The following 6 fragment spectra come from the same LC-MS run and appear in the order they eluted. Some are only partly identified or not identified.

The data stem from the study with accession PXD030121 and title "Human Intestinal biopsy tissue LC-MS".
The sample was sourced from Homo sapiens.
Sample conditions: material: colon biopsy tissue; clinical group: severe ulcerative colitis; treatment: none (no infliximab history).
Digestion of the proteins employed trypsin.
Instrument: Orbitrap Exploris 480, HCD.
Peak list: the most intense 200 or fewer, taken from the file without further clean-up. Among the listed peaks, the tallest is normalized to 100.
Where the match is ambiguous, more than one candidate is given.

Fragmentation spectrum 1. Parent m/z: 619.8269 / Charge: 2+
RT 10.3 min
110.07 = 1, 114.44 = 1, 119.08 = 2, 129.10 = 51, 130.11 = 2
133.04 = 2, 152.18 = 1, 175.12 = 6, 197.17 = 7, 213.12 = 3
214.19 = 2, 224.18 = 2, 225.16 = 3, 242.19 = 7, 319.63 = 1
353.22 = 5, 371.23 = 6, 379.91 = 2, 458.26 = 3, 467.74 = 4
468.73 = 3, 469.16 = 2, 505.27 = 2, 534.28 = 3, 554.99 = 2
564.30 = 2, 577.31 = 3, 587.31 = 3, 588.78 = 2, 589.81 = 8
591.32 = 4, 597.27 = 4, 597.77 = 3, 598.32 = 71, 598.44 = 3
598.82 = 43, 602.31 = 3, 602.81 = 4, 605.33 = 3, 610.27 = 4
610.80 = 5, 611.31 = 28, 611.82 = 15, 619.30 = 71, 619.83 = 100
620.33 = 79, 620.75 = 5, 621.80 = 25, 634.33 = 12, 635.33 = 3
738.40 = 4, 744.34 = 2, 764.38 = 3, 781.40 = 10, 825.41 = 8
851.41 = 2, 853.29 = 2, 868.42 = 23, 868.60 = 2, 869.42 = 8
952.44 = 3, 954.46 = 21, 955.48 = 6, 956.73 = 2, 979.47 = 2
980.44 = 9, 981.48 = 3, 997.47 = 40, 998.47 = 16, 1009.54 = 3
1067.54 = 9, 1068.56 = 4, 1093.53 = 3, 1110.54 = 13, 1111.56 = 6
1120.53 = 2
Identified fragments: {"175.12": "y(1)+", "214.19": "a(2)+", "224.18": "b(2)-H2O+", "225.16": "b(2)-NH3+", "242.19": "b(2)+", "353.22": "b(3)-H2O+", "371.23": "b(3)+", "458.26": "b(4)+", "577.31": "y(5)+", "605.33": "b(5)+", "611.31": "precursor-NH3++", "611.82": "precursor-NH3++ isotope", "619.83": "precursor++", "620.33": "precursor++ isotope", "634.33": "y(6)+", "635.33": "y(6)+ isotope", "764.38": "y(7)-NH3+", "781.40": "y(7)+", "851.41": "y(8)-NH3+", "868.42": "y(8)+", "869.42": "y(8)+ isotope", "979.47": "y(9)-H2O+", "980.44": "y(9)-NH3+", "997.47": "y(9)+", "998.47": "y(9)+ isotope", "1093.53": "y(10)-NH3+", "1110.54": "y(10)+"}
Proposed peptides: {"KIESFGSK(+43.01)SGR": "80%", "something unlisted": "20%"}
Neutral mass: 1237.639 Da

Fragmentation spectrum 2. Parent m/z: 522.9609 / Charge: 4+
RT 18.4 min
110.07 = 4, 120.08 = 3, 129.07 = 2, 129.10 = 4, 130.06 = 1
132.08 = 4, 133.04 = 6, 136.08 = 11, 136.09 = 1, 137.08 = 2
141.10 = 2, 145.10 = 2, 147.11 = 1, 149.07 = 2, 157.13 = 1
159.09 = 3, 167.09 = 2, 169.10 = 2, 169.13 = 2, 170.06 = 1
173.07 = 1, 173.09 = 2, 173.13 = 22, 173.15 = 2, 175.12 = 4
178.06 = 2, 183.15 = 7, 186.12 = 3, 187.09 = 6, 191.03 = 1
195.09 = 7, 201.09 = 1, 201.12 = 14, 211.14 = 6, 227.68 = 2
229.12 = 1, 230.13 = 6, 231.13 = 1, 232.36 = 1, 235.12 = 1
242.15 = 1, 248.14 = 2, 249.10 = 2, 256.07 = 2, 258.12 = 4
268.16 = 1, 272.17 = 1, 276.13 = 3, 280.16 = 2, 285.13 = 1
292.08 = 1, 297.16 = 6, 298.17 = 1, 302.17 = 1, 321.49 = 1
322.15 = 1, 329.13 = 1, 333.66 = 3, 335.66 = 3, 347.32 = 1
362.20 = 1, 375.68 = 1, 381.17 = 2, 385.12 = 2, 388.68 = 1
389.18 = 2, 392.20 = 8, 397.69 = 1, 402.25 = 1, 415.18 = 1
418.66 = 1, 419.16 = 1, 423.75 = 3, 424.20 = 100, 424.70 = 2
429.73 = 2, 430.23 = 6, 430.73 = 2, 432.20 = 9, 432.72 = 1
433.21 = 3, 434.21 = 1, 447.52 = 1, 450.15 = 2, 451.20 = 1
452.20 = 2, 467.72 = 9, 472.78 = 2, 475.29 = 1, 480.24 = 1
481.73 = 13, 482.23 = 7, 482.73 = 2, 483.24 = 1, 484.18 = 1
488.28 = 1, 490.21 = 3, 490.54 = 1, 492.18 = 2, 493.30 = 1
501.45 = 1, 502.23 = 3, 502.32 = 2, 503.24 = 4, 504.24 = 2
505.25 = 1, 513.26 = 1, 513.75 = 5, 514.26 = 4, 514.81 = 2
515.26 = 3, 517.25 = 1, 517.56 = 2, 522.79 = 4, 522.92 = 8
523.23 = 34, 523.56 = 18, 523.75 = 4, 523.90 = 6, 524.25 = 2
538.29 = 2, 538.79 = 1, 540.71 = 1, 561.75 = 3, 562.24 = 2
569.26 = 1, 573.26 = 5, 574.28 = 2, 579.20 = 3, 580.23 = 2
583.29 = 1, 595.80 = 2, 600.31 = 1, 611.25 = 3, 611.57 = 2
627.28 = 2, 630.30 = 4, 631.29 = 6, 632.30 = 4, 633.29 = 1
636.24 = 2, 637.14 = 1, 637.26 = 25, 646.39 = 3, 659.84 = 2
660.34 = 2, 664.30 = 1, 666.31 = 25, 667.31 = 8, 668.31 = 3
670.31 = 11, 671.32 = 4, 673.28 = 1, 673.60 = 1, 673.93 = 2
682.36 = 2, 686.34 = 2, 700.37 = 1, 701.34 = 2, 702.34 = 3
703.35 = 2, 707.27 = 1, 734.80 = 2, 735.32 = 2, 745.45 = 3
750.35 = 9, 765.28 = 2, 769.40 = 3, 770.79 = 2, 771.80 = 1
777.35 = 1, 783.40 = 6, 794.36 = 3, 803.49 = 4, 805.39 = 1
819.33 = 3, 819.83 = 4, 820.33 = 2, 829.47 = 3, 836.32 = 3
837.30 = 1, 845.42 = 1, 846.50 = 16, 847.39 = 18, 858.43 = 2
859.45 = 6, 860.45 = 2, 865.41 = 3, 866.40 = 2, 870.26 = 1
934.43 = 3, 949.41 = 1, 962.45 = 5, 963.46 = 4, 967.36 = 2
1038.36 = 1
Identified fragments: {"110.07": "immonium H", "133.04": "immonium C(cam)", "159.09": "immonium W", "175.12": "y(1)+", "230.13": "a(2)+", "231.13": "a(2)+ isotope", "258.12": "b(2)+", "285.13": "y(4)++", "321.49": "y(8)+++", "333.66": "y(5)++", "389.18": "y(6)-NH3++", "397.69": "y(6)++", "415.18": "y(3)-NH3+", "418.66": "b(7)++", "432.20": "y(3)+", "433.21": "y(3)+ isotope", "434.21": "y(3)+ 2nd isotope", "452.20": "b(4)+", "481.73": "y(8)++", "482.23": "y(8)++ isotope", "484.18": "b(8)++", "561.75": "y(9)++", "569.26": "y(4)+", "611.25": "y(15)+++", "611.57": "y(15)+++ isotope", "627.28": "y(10)++", "666.31": "y(5)+", "667.31": "y(5)+ isotope", "668.31": "y(5)+ 2nd isotope", "673.28": "y(16)+++", "707.27": "b(6)-H2O+", "777.35": "y(6)-NH3+", "794.36": "y(6)+", "819.33": "y(13)++", "819.83": "y(13)++ isotope", "820.33": "y(13)++ 2nd isotope", "836.32": "b(7)+", "865.41": "y(7)+", "962.45": "y(8)+", "967.36": "b(8)+"}
Proposed peptides: {"AWGHP(+15.99)C(+57.02)E(-18.01)MC(+57.02)PAQPHPC(+57.02)R": "70%", "AWGHPC(+57.02)E(-18.01)M(+15.99)C(+57.02)PAQPHPC(+57.02)R": "15%"}
The fragments leave the site open.
Neutral mass: 2087.814 Da

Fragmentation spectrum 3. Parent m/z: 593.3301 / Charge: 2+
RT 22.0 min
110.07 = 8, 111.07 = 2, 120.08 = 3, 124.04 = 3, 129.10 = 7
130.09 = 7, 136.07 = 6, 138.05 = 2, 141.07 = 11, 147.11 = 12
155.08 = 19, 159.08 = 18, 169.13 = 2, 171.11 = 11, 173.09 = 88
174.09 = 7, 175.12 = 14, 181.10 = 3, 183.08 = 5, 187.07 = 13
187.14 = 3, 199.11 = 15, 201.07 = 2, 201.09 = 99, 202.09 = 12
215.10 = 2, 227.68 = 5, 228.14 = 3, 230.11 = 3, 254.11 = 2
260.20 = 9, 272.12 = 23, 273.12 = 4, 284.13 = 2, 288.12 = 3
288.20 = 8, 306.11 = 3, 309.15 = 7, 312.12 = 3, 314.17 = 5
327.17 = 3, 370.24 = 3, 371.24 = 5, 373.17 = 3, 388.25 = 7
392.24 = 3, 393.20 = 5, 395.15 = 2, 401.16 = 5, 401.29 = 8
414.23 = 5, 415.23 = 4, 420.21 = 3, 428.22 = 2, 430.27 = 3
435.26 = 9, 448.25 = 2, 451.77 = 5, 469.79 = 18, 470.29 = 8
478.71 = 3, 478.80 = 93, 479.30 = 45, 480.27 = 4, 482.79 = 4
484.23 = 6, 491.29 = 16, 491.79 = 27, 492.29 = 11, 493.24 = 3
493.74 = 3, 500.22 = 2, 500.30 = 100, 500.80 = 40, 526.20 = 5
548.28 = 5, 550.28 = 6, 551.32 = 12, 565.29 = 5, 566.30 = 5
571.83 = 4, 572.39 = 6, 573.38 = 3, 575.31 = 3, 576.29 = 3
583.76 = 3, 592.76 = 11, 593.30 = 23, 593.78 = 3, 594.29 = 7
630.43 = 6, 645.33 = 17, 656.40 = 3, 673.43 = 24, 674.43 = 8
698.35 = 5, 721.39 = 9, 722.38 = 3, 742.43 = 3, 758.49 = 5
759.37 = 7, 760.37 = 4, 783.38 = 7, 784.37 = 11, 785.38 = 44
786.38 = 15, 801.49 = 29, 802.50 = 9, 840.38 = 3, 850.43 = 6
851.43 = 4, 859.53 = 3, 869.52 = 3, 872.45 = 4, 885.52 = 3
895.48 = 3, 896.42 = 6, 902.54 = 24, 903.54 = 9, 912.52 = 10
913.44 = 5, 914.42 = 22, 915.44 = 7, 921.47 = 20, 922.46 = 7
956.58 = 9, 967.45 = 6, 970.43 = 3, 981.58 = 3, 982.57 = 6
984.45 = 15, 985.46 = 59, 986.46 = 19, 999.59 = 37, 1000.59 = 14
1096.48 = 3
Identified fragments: {"159.08": "a(2)+", "175.12": "y(1)+", "187.07": "b(2)+", "284.13": "b(3)+", "288.20": "y(2)+", "309.15": "int. PTQ-H2O", "327.17": "int. PTQ", "392.24": "y(6)-H2O++", "393.20": "b(7)++", "401.29": "y(3)+", "451.77": "y(7)++", "491.29": "y(8)-H2O++", "491.79": "y(8)-NH3++", "492.29": "y(8)-NH3++ isotope", "500.30": "y(8)++", "500.80": "y(8)++ isotope", "572.39": "y(4)+", "673.43": "y(5)+", "674.43": "y(5)+ isotope", "785.38": "b(7)+", "786.38": "b(7)+ isotope", "801.49": "y(6)+", "802.50": "y(6)+ isotope", "885.52": "y(7)-NH3+", "902.54": "y(7)+", "903.54": "y(7)+ isotope", "981.58": "y(8)-H2O+", "982.57": "y(8)-NH3+", "999.59": "y(8)+", "1000.59": "y(8)+ isotope"}
Proposed peptides: {"GEPTQTK(+43.01)ILR": "90%"}
Monoisotopic mass: 1184.6513 Da | Cleavages seen: 8 of 9 | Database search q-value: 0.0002 | Neutral mass: 1184.646 Da

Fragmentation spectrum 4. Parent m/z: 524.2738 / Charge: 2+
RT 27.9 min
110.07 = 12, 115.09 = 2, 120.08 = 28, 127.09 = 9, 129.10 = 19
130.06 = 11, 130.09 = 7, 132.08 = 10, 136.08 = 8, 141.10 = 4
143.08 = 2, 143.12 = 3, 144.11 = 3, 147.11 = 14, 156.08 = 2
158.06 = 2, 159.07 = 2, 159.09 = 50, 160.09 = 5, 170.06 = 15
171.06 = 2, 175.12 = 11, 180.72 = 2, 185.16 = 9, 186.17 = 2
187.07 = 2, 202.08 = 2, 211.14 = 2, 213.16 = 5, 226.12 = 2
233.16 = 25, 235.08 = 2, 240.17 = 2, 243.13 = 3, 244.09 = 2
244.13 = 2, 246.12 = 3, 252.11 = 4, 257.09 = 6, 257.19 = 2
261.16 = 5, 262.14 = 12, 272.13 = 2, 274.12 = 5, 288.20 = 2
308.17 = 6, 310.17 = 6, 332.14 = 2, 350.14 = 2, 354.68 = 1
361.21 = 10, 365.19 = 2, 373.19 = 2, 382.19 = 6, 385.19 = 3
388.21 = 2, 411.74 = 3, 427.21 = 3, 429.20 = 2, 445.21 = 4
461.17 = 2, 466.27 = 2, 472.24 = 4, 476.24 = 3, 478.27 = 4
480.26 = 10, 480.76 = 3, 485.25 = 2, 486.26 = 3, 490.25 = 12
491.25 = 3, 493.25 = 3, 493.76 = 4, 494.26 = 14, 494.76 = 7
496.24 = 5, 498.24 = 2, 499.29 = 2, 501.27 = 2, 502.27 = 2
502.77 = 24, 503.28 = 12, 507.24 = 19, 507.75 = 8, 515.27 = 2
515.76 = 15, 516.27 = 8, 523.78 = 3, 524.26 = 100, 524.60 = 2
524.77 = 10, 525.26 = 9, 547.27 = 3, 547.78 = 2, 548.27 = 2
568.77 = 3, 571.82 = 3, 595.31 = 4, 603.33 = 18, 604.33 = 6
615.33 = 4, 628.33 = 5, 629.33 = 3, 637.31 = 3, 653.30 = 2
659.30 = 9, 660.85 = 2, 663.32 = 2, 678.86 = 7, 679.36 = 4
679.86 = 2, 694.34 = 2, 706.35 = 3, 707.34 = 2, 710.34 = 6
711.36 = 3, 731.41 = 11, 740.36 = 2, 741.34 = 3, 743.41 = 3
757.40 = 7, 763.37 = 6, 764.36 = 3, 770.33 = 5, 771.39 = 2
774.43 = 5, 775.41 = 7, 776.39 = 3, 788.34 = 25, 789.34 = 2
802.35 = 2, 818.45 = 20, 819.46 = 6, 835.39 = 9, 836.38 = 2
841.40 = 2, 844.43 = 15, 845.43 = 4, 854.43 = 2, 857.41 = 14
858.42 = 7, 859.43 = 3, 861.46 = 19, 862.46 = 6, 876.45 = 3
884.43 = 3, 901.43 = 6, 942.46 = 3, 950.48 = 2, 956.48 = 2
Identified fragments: {"129.10": "y(1)-H2O+", "130.09": "y(1)-NH3+", "147.11": "y(1)+", "159.09": "immonium W", "160.09": "immonium W isotope", "244.13": "y(2)-H2O+", "246.12": "a(2)+", "262.14": "y(2)+", "274.12": "b(2)+", "361.21": "y(3)+", "427.21": "b(3)-H2O+", "445.21": "b(3)+", "472.24": "y(4)-H2O+", "490.25": "y(4)+", "515.27": "precursor-H2O++", "515.76": "precursor-NH3++", "516.27": "precursor-NH3++ isotope", "603.33": "y(5)+", "757.40": "y(6)-NH3+", "774.43": "y(6)+", "844.43": "y(7)-NH3+", "845.43": "y(7)-NH3+ isotope", "861.46": "y(7)+", "862.46": "y(7)+ isotope", "901.43": "b(7)+"}
Proposed peptides: {"WSK(+43.01)IEVDK": "90%"}
Monoisotopic mass: 1046.5397 Da | Cleavages seen: 7 of 7 | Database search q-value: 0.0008 | Neutral mass: 1046.533 Da

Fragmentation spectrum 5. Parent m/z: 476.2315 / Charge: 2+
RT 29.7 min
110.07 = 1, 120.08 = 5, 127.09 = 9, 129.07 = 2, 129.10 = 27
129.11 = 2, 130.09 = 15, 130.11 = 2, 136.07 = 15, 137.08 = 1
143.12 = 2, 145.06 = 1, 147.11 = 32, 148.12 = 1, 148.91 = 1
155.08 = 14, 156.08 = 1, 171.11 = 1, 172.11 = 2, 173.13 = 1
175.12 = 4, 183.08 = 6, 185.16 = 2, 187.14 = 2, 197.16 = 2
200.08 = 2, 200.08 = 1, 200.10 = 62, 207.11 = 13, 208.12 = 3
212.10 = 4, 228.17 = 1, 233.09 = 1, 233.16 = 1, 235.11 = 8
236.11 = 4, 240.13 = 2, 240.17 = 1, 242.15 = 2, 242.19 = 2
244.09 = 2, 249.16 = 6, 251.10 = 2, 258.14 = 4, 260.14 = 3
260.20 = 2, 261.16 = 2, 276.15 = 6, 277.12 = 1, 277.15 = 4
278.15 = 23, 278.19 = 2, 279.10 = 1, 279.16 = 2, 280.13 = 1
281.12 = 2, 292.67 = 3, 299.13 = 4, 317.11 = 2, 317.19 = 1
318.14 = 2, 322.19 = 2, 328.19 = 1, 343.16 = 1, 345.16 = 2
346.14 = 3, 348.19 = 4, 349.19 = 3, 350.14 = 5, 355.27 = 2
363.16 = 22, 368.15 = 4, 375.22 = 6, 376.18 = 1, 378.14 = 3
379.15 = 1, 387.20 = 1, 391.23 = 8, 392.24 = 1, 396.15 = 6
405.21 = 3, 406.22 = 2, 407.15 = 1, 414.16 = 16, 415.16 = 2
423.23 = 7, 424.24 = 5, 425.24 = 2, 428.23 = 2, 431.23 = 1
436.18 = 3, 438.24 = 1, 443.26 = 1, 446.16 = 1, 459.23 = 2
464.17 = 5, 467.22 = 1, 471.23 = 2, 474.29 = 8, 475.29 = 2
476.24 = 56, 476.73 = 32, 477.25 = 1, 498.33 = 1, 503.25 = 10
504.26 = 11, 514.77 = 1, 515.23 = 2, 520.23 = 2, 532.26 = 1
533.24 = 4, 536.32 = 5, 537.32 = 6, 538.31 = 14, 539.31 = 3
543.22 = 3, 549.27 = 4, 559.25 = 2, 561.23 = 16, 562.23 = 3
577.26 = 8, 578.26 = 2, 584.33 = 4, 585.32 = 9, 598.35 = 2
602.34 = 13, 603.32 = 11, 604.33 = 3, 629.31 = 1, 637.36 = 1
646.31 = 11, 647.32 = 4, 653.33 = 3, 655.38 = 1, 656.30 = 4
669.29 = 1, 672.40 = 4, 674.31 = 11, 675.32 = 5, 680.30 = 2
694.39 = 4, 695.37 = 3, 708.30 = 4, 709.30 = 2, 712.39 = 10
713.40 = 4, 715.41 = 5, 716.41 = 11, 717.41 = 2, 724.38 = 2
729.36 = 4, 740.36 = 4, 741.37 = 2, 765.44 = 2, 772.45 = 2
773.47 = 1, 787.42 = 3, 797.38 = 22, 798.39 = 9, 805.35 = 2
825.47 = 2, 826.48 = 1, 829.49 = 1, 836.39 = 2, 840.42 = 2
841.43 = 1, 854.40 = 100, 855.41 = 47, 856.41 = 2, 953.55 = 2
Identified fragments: {"120.08": "immonium F", "127.09": "a(2)+", "129.10": "y(1)-H2O+", "130.09": "y(1)-NH3+", "130.11": "y(1)-H2O+ isotope", "145.06": "int. GS", "147.11": "y(1)+", "148.12": "y(1)+ isotope", "155.08": "b(2)+", "212.10": "b(3)+", "233.16": "int. FL-CO", "260.14": "y(2)-H2O+", "261.16": "int. FL", "278.15": "y(2)+", "279.16": "y(2)+ isotope", "281.12": "b(4)-H2O+", "299.13": "b(4)+", "317.11": "int. GGSD", "391.23": "y(3)+", "392.24": "y(3)+ isotope", "396.15": "b(5)-H2O+", "407.15": "int. GSDF", "414.16": "b(5)+", "415.16": "b(5)+ isotope", "467.22": "precursor-H2O++", "538.31": "y(4)+", "539.31": "y(4)+ isotope", "543.22": "b(6)-H2O+", "561.23": "b(6)+", "562.23": "b(6)+ isotope", "646.31": "a(7)+", "647.32": "a(7)+ isotope", "653.33": "y(5)+", "656.30": "b(7)-H2O+", "674.31": "b(7)+", "740.36": "y(6)+", "797.38": "y(7)+", "798.39": "y(7)+ isotope", "805.35": "b(8)+", "836.39": "y(8)-H2O+", "854.40": "y(8)+", "855.41": "y(8)+ isotope", "856.41": "y(8)+ 2nd isotope"}
Proposed peptides: {"PGGSDFLMK": "99%"}
Monoisotopic mass: 950.4532 Da | Cleavages seen: 8 of 8 | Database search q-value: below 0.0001 | Neutral mass: 950.448 Da

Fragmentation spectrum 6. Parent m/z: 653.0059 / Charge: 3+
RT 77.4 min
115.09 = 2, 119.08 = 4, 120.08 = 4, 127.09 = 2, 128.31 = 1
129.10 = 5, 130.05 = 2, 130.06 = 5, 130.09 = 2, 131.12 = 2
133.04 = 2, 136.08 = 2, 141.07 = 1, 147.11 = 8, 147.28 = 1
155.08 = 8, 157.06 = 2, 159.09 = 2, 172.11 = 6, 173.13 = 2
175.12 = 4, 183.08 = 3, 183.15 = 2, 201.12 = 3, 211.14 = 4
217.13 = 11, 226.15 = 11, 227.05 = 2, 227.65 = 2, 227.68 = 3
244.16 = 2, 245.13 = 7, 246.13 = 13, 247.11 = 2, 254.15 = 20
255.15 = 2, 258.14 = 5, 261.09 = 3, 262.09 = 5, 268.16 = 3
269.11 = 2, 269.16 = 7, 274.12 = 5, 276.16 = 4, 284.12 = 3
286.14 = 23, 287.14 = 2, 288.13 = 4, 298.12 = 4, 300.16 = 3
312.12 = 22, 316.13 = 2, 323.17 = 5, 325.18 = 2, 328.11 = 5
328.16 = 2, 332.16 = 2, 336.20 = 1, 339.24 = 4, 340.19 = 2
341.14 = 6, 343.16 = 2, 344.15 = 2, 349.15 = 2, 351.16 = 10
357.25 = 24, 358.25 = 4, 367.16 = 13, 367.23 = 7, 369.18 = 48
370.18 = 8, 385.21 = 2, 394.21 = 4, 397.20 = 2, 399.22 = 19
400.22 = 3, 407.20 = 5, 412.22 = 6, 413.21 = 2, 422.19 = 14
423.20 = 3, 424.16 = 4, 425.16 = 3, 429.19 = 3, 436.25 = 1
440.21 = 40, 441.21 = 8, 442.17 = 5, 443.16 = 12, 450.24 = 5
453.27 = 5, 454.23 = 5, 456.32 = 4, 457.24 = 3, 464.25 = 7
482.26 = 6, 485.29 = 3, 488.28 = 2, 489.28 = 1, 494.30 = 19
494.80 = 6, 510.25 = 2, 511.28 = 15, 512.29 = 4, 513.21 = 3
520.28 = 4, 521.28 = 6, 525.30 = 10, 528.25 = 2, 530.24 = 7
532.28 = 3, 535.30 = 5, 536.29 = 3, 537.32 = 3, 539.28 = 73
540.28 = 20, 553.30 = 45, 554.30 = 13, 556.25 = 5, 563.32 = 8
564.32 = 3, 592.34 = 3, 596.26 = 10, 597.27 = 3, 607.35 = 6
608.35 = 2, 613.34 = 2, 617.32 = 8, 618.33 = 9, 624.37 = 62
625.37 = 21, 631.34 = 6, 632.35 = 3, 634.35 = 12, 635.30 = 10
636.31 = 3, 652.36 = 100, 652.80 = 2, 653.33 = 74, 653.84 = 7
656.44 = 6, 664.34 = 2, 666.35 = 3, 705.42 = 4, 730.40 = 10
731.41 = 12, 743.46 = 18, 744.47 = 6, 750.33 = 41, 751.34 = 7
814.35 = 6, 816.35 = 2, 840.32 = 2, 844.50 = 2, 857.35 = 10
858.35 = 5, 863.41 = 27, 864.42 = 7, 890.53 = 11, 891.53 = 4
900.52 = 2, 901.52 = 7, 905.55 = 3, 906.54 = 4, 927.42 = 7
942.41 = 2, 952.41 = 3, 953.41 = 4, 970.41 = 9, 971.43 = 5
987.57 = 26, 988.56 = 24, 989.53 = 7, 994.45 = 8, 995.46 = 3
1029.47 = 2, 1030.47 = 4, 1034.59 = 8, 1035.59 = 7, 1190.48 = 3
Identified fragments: {"120.08": "immonium F", "129.10": "y(1)-H2O+", "130.09": "y(1)-NH3+", "133.04": "immonium C(cam)", "147.11": "y(1)+", "262.09": "b(2)+", "339.24": "y(3)-H2O+", "357.25": "y(3)+", "358.25": "y(3)+ isotope", "456.32": "y(4)+", "485.29": "y(9)-H2O++", "494.30": "y(9)++", "494.80": "y(9)++ isotope", "513.21": "b(4)-NH3+", "530.24": "b(4)+", "656.44": "y(6)+", "743.46": "y(7)+", "840.32": "b(7)-NH3+", "857.35": "b(7)+", "858.35": "b(7)+ isotope", "890.53": "y(8)+", "891.53": "y(8)+ isotope", "952.41": "b(8)-H2O+", "953.41": "b(8)-NH3+", "970.41": "b(8)+", "987.57": "y(9)+"}
Proposed peptides: {"TC(+57.02)PK(+43.01)PDDLPFSTVVPLK": "90%"}
Monoisotopic mass: 1956.0026 Da | Cleavages seen: 10 of 16 | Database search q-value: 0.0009 | Neutral mass: 1955.996 Da